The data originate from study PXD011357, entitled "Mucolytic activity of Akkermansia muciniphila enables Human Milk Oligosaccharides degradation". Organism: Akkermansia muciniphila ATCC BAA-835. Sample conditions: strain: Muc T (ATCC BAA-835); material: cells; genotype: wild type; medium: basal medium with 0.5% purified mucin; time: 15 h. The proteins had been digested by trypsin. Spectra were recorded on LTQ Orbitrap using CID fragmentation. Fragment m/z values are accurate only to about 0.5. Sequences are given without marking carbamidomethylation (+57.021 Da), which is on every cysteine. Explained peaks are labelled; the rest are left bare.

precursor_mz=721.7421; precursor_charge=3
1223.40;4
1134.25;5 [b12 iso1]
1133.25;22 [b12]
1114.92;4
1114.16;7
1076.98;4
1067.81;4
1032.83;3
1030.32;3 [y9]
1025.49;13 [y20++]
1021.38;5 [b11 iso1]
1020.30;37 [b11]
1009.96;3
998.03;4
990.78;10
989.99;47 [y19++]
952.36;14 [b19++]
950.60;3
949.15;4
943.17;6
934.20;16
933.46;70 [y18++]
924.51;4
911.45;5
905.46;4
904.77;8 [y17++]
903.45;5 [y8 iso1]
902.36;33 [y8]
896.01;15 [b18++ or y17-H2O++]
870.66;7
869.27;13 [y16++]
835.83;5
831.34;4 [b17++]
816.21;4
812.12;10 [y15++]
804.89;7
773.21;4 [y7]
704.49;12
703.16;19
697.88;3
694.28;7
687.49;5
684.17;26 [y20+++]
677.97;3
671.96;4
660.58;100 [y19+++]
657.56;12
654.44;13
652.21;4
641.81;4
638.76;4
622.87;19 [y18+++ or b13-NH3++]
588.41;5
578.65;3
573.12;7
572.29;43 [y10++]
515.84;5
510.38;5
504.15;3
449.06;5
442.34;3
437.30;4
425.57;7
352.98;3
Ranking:
1) IAIGADHAGVDLKETVAELLK (99%)
Modifications: none; Formula: C96H163N25O31; Matched intensity: 66%; Bond coverage: 12 of 20; Organism: Akkermansia muciniphila